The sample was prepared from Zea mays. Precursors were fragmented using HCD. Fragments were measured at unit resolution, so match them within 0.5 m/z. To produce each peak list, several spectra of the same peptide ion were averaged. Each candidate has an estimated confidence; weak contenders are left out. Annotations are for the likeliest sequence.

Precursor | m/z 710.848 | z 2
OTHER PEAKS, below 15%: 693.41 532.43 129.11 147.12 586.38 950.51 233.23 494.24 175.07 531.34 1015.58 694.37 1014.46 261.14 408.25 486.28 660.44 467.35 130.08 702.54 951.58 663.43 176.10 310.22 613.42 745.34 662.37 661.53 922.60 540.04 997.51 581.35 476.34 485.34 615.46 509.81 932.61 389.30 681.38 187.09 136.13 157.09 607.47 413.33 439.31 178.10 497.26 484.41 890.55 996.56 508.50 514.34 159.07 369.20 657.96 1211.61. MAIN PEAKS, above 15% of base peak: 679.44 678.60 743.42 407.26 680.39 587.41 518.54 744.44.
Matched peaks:
y1: 147.12
y2: 310.22
y3: 407.26
y4: 494.24
y5: 581.35
y6: 678.60
y8: 890.55
b5: 531.34
b7: 743.42
b10: 1014.46
y3-H2O: 389.30
y4-H2O: 476.34
y6-H2O: 660.44
b5-NH3: 514.34
b10-H2O: 996.56
b10-NH3: 997.51
a1 or y1-H2O: 129.11
immonium Y: 136.13
y3 iso1: 408.25
b7 iso1: 744.44
What it could be:
  RGM(+15.99)AVPDPSSPYK (99%)
PTMs: oxidation on M3
Formula: C61H97N17O20S
Share of listed intensity explained: 39%
Backbone bonds with an ion: 7 of 12